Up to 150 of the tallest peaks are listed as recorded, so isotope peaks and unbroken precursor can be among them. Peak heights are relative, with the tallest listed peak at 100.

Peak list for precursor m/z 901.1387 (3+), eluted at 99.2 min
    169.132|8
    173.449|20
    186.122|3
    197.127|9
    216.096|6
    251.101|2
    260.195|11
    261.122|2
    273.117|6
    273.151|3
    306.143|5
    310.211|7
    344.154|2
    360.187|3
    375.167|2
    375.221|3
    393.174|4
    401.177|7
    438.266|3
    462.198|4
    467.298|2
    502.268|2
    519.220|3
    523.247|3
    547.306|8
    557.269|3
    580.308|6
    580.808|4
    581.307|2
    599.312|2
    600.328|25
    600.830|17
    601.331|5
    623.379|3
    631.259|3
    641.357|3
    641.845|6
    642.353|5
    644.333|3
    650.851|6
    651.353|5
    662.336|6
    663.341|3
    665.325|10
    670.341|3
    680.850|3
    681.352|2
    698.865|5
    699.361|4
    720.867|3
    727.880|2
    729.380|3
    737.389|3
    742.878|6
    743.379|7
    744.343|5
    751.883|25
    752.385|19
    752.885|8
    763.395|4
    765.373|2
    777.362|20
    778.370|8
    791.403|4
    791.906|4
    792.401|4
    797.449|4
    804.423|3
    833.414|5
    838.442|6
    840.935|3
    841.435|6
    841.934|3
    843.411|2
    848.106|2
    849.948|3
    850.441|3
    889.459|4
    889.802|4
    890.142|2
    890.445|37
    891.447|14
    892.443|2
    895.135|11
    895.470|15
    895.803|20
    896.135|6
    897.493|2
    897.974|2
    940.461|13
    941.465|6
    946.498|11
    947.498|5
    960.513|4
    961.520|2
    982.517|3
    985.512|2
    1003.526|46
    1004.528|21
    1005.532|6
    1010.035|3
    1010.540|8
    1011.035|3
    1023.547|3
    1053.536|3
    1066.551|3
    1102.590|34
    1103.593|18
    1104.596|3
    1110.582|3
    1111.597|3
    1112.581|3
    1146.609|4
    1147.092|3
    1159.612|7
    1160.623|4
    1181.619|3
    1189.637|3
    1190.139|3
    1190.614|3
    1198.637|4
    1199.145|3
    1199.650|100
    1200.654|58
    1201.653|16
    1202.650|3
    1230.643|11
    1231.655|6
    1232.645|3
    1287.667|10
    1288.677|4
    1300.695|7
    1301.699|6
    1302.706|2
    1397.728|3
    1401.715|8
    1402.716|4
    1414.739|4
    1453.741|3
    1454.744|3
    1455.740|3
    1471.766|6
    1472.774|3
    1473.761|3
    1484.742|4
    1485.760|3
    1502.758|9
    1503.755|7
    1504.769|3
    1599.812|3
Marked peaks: y2 +IK = 260.195 | y3 +D = 375.221 | y5 +TA = 547.306 | y6 +D = 662.336 | y7 +D = 777.362 | y8 +I = 890.445 | y11 +PVI = 1199.650 | y11^2 = 600.328 | y12 +T = 1300.695 | y12^2 = 650.851 | y13 +N = 1414.739 | y14 +G = 1471.766 | y25^2 = 1198.637 | b3 +AAY = 306.143 | b4 +S = 393.174 | b7 +SGK = 665.325 | b9 +PA = 833.414 | b10 +L = 946.498 | b11 +G = 1003.526 | b11^2 = 502.268 | b12 +V = 1102.590 | b13 +G = 1159.612 | b13^2 = 580.308 | b14 +A = 1230.643 | b15 +G = 1287.667 | b15^2 = 644.333 | b16 +N = 1401.715 | b17 +T = 1502.758 | b17^2 = 751.883 | b18 +P = 1599.812 | b19^2 +V = 849.948 | y12-H2O^2 = 641.845 | y13-NH3 = 1397.728 | y13-H2O^2 = 698.865 | y14-H2O = 1453.741 | y14-NH3 = 1454.744 | y14-NH3^2 = 727.880 | y15-NH3^2 = 763.395 | y21-NH3^2 = 1010.540 | y24-NH3^2 = 1146.609 | y25-H2O^2 = 1189.637 | b4-H2O = 375.167 | b5-H2O = 462.198 | b6-H2O = 519.220 | b11-H2O = 985.512 | b17-H2O = 1484.742 | b17-H2O^2 = 742.878 | b18-H2O^2 = 791.403 | b19-H2O^2 = 840.935 | b19-NH3^2 = 841.435 | b20-NH3^2 = 897.974 | a14 = 1202.650 | precursor-H2O^3 = 895.135 | internal PV-CO = 169.132 | internal GK = 186.122 | internal PV = 197.127 | internal NT = 216.096 | internal YS = 251.101 | internal GNT = 273.117 | internal PVI = 310.211 | internal AGNT = 344.154 | internal SSGK = 360.187 | b13^2+i = 580.808 | b13^2+2i = 581.307 | y11^2+i = 600.830 | y11^2+2i = 601.331 | y12^2+i = 651.353 | y6+i = 663.341 | y13-H2O^2+i = 699.361 | b17-H2O^2+i = 743.379 | b17^2+i = 752.385 | b17^2+2i = 752.885 | y7+i = 778.370 | b18-H2O^2+i = 791.906 | b18-H2O^2+2i = 792.401 | b19-NH3^2+i = 841.934 | y8+i = 891.447 | y8+2i = 892.443 | precursor-H2O^3+i = 895.470 | precursor-H2O^3+2i = 895.803 | precursor-H2O^3+3i = 896.135 | b10+i = 947.498 | b11+i = 1004.528 | b11+2i = 1005.532 | y21-NH3^2+i = 1011.035 | b12+i = 1103.593 | b12+2i = 1104.596 | b13+i = 1160.623 | y25-H2O^2+i = 1190.139 | y25^2+i = 1199.145 | y11+i = 1200.654 | y11+2i = 1201.653 | b14+i = 1231.655 | b15+i = 1288.677 | y12+i = 1301.699 | y12+2i = 1302.706 | b16+i = 1402.716 | y14-NH3+i = 1455.740 | y14+i = 1472.774 | b17+i = 1503.755 | b17+2i = 1504.769
Best hit: AAYSSGKPALGVGAGNTPVIIDDTADIK
Reliability: confident, 99%
Mods: none; Calculated mass: 2700.3970 Da; Matched intensity: 83%; Backbone bonds with an ion: 20 of 27; Source protein: Aldehyde-alcohol dehydrogenase (CLOSTASPAR_00305, C0CTK7); Location: 214-241; Protein's organism: [Clostridium] asparagiforme; Order taken from the database: A1-Y3, S5-K7, P8-A9, T24-A25, I27-K28

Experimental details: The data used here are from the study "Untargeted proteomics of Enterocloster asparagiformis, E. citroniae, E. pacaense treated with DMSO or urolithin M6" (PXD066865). The sample: material: cell lysate; treatment: vehicle (DMSO); time: 4 h. Digestion protease: trypsin. The experiment used Orbitrap Fusion as its mass spectrometer.